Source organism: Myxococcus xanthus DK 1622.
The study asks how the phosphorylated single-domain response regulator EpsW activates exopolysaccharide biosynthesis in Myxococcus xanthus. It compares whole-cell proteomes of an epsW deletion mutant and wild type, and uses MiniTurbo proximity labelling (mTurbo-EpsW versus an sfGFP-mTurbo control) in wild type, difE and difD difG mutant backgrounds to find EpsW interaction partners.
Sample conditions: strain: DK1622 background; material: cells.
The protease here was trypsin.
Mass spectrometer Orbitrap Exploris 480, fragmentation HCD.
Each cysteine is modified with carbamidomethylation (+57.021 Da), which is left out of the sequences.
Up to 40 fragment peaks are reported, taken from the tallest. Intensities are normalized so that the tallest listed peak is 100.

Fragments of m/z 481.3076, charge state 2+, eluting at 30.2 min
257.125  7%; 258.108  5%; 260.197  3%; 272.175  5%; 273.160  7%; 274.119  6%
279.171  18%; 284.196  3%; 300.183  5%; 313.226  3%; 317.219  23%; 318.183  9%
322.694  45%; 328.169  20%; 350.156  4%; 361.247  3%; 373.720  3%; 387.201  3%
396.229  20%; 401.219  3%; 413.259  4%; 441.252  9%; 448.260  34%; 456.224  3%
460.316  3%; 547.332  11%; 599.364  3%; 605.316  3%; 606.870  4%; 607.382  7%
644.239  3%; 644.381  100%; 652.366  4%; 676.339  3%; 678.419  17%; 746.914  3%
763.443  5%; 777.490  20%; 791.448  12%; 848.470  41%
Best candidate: ALVAFVTLK (prob. 90%)
Formula: C47H80N10O11 | Monoisotopic mass: 960.6008 Da | Matched intensity: 11% | Backbone bonds with an ion: 6 of 8 | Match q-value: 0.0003 | Observed mass: 960.601 Da | Order taken from the database: A1-L2, L8-K9
Peak assignments:
| m/z | ion |
|---|---|
| 260.197 | y(2) |
| 284.196 | b(3) |
| 361.247 | y(3) |
| 460.316 | y(4) |
| 607.382 | y(5) |
| 678.419 | y(6) |
| 777.490 | y(7) |